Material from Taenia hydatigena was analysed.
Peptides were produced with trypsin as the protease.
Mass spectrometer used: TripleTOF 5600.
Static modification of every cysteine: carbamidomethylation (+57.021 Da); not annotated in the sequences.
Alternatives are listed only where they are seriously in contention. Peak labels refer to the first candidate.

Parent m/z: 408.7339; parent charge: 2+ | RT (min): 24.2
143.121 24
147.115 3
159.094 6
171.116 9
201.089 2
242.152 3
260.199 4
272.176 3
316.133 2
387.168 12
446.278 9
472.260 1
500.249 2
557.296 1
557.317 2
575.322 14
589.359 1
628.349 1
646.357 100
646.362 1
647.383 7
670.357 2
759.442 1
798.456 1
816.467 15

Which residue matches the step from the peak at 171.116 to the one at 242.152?
Observed 71.036, residue mass 71.037, matched to alanine (A).

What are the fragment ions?
147.115 y1; 260.199 y2; 446.278 y3; 575.322 y4; 646.357 y5; 759.442 y6; 171.116 b2; 242.152 b3; 670.357 b6; 557.317 y4-H2O; 628.349 y5-H2O; 143.121 a2; 816.467 precursor; 201.089 AE internal; 316.133 EW internal; 387.168 AEW internal; 159.094 Imm-W

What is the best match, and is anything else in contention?
GLAEWIK
Estimated confidence: 99%

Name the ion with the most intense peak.
At m/z 646.357: y5, corresponding to the last 5 residues (AEWIK), charge 1+.

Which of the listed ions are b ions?
b2, b3 and b6.

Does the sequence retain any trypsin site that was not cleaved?
None were missed.

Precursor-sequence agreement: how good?
theoretical_mz=408.7343; error=-1.1 ppm.